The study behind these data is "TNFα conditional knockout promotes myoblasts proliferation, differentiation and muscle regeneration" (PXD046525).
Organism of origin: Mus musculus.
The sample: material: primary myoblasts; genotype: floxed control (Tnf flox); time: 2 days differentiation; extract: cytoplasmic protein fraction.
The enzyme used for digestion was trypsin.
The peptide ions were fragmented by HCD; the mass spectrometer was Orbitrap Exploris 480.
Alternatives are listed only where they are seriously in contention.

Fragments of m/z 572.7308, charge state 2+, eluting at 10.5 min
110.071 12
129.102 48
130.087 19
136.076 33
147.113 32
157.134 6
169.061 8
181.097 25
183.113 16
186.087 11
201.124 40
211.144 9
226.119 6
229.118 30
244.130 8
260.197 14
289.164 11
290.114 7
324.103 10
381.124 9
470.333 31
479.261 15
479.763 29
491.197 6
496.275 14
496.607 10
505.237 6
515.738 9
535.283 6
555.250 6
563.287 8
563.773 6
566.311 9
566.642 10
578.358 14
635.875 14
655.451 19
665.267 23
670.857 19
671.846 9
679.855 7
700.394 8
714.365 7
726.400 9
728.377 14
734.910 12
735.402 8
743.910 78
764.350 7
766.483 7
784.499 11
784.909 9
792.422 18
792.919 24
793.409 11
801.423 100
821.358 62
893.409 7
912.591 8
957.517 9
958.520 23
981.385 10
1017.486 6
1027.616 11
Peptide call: YC(+57.02)GVC(+57.02)TDNR
Estimated probability: 0.99
Mods: carbamidomethylation on C2 and carbamidomethylation on C5
Formula: C44H69N15O17S2
Monoisotopic mass: 1143.4437 Da
Precursor error: +2.9 ppm
Backbone bonds with an ion: 6 of 8
Protein's organism: Mus musculus
Marked peaks:
- immonium Y, 136.076
- y2, 289.164
- b2, 324.103
- b3, 381.124
- y8(2+), 491.197
- y4, 505.237
- y5, 665.267
- y6, 764.350
- y7, 821.358
- y8, 981.385